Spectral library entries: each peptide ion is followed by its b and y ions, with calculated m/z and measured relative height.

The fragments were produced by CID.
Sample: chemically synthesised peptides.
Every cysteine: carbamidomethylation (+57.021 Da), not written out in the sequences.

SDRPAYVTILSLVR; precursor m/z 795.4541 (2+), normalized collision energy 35
274.187 1 y2
359.167 10 b3
387.271 1 y3
395.198 1 b7(2+)
401.263 1 y7(2+)
445.722 1 b8(2+)
456.220 1 b4
474.303 3 y4
502.264 1 b9(2+)
527.257 2 b5
532.329 1 y9(2+)
558.806 1 b10(2+)
567.848 1 y10(2+)
587.388 3 y5
602.322 1 b11(2+)
616.374 1 y11(2+)
658.864 1 b12(2+)
690.321 2 b6
694.425 100 y12(2+)
700.472 2 y6
708.398 1 b13(2+)
751.938 1 y13(2+)
789.389 1 b7
801.519 5 y7
890.437 2 b8
900.588 7 y8
1003.521 3 b9
1063.651 5 y9
1116.605 3 b10
1134.688 2 y10
1203.637 2 b11
1231.741 41 y11
1316.721 3 b12
1387.842 2 y12
1415.789 7 b13

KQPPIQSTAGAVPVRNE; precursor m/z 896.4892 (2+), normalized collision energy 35
257.161 1 b2
262.103 1 y2
354.214 1 b3
418.204 1 y3
421.230 1 y8(2+)
451.266 1 b4
476.267 1 b9(2+)
507.272 1 y10(2+)
517.273 1 y4
540.296 1 b11(2+)
564.350 1 b5
589.830 1 b12(2+)
614.326 12 y5
638.356 1 b13(2+)
671.360 1 y13(2+)
687.891 1 b14(2+)
692.409 1 b6
713.394 2 y6
719.886 1 y14(2+)
765.941 1 b15(2+)
768.412 100 y15(2+)
779.441 1 b7
784.431 1 y7
822.963 1 b16(2+)
832.442 2 y16(2+)
841.453 2 y8
880.489 1 b8
912.490 1 y9
951.526 1 b9
1008.547 1 b10
1013.537 1 y10
1079.584 1 b11
1100.569 3 y11
1178.653 5 b12
1228.628 1 y12
1275.706 1 b13
1341.712 1 y13
1374.774 1 b14
1438.765 2 y14
1530.875 1 b15
1535.818 12 y15
1663.876 1 y16

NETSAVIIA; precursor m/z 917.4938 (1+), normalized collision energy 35
316.223 1 y3
345.140 2 b3
415.292 1 y4
432.173 1 b4
486.329 6 y5
503.210 3 b5
573.361 1 y6
602.278 31 b6
674.408 1 y7
715.362 76 b7
803.451 1 y8
828.446 100 b8

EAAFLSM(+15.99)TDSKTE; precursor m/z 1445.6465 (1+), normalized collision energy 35
464.235 10 y4
532.277 6 b5
579.262 6 y5
619.309 8 b6
680.310 16 y6
766.344 6 b7
827.345 18 y7
867.392 7 b8
914.377 49 y8
982.419 37 b9
1027.461 24 y9
1069.451 27 b10
1174.530 33 y10
1197.546 54 b11
1245.567 37 y11
1298.593 100 b12
1316.604 33 y12